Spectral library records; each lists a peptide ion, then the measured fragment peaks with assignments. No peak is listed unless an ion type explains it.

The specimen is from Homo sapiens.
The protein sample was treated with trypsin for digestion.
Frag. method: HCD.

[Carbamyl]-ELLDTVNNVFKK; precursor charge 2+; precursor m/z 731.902
102.055, 16 "immonium E"
120.081, 16 "immonium F"
129.102, 26 "y1-H2O+"
130.086, 10 "y1-NH3+"
145.061, 18 "a1+"
147.113, 15 "y1+"
173.056, 100 "b1+"
173.129, 6 "int. TV-CO"
183.113, 3 "int. TV-H2O"
199.181, 11 "int. LL-CO"
201.123, 5 "int. TV"
214.118, 3 "int. VN"
217.082, 4 "int. DT"
227.175, 5 "int. LL"
229.094, 3 "int. NN"
229.119, 6 "int. LD"
257.197, 2 "y2-H2O+"
258.145, 11 "a2+"
275.208, 11 "y2+"
276.171, 7 "int. FK"
286.140, 82 "b2+"
312.156, 3 "int. LDT-H2O"
328.162, 9 "int. VNN"
330.168, 3 "int. LDT"
342.203, 11 "int. LLD"
371.229, 3 "a3+"
399.225, 11 "b3+"
422.280, 14 "y3+"
475.281, 8 "y8++"
514.250, 3 "b4+"
521.351, 5 "y4+"
532.792, 6 "y9++"
589.333, 13 "y10++"
597.287, 4 "b5-H2O+"
615.298, 4 "b5+"
635.390, 4 "y5+"
645.875, 10 "y11++"
696.357, 3 "b6-H2O+"
723.387, 7 "precursor-NH3++"
749.430, 21 "y6+"
848.500, 16 "y7+"
932.514, 3 "y8-NH3+"
949.547, 27 "y8+"
1046.566, 7 "y9-H2O+"
1047.552, 10 "y9-NH3+"
1064.574, 62 "y9+"
1160.632, 3 "y10-NH3+"
1177.660, 22 "y10+"
1290.746, 4 "y11+"
Confidence in the match: 99%